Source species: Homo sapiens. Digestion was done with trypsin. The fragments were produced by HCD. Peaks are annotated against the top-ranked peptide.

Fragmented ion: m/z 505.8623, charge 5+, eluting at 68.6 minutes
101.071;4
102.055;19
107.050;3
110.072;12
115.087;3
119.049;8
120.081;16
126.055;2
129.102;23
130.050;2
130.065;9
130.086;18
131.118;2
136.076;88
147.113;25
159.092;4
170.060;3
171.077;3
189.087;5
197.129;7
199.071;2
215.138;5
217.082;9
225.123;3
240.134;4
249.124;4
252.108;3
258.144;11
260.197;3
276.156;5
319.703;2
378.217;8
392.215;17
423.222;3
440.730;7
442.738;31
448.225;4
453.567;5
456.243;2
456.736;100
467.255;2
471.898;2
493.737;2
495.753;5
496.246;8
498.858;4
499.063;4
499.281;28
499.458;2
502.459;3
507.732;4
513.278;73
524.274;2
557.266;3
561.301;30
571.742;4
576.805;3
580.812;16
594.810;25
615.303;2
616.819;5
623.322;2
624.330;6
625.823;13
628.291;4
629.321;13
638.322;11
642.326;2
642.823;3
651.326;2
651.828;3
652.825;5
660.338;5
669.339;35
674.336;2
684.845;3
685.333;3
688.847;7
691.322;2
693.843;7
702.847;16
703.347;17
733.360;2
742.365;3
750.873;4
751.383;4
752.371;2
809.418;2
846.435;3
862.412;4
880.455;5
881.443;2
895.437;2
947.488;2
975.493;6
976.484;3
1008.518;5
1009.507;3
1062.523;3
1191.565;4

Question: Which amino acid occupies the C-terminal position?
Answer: It is lysine (K).

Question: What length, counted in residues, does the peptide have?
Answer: 21 residues in total.

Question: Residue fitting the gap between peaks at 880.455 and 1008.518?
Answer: A residue mass of 128.059, that of glutamine (Q), matches the observed gap of 128.063.

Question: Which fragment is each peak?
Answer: 147.113 y1 +K; 276.156 y2 +E; 423.222 y3 +F; 524.274 y4 +T; 809.418 y6 +RE; 880.455 y7 +A; 440.730 y7^2+; 1008.518 y8 +Q; 561.301 y9^2+ +L; 625.823 y10^2+ +E; 669.339 y11^2+ +S; 750.873 y12^2+ +Y; 392.215 b7^2+; 456.736 b8^2+ +E; 513.278 b9^2+ +L; 594.810 b10^2+ +Y; 638.322 b11^2+ +S; 702.847 b12^2+ +E; 129.102 y1-H2O; 130.086 y1-NH3; 258.144 y2-H2O; 495.753 y8-H2O^2+; 496.246 y8-NH3^2+; 616.819 y10-H2O^2+; 660.338 y11-H2O^2+; 895.437 b8-NH3; 448.225 b8-NH3^2+; 629.321 b11-H2O^2+; 693.843 b12-H2O^2+; 115.087 a2; 502.459 prec-NH3^5+; 189.087 internal SE-CO; 199.071 internal SE-H2O; 217.082 internal SE; 249.124 internal TF; 101.071 Imm-Q; 102.055 Imm-E; 120.081 Imm-F; 136.076 Imm-Y; 703.347 b12^2+ iso1

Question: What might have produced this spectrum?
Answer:
- AARARQEELYSELQARETFEK (0.99)

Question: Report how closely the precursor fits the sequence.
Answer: Taking 505.8607 as the calculated m/z, the error equals +3.2 ppm.

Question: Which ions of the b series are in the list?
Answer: b7, b8, b9, b10, b11 and b12.